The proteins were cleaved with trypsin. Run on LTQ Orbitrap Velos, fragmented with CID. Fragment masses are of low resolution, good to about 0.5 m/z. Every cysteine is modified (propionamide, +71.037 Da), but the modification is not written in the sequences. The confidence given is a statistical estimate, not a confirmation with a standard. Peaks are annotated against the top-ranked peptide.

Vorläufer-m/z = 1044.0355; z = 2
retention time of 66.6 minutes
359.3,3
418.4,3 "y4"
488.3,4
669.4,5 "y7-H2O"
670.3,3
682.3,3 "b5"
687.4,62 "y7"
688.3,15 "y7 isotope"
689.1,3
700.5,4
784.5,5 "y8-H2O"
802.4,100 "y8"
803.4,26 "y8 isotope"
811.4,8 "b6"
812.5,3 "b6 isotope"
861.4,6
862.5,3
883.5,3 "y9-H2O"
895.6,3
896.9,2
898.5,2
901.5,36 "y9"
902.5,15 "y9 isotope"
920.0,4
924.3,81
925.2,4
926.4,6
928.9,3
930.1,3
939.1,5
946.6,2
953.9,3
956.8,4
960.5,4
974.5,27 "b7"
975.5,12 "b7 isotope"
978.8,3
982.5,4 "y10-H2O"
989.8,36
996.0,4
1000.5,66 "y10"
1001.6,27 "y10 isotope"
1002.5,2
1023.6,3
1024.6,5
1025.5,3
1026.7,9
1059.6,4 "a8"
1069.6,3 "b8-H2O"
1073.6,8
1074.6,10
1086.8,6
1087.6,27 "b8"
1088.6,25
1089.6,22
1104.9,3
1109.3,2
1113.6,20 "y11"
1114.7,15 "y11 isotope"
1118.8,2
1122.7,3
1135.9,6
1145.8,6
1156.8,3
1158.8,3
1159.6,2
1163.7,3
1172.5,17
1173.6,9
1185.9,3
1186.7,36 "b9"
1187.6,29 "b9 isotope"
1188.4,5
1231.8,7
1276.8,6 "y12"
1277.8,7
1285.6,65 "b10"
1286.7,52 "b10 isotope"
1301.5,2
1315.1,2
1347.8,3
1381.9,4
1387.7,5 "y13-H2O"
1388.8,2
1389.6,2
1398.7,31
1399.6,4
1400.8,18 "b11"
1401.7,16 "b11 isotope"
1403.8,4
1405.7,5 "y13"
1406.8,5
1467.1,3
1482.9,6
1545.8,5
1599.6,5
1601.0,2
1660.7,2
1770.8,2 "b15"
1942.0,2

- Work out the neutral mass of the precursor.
  From (m/z − 1.00728) × 2 we get 2086.056 Da.

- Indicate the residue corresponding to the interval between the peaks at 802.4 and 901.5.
  Gap 99.1: valine (V), residue mass 99.1.

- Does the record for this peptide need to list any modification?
  None to report.

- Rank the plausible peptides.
  #1 IIYYEEYIVVDPGDTGLK | 0.99

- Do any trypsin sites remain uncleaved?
  No missed sites.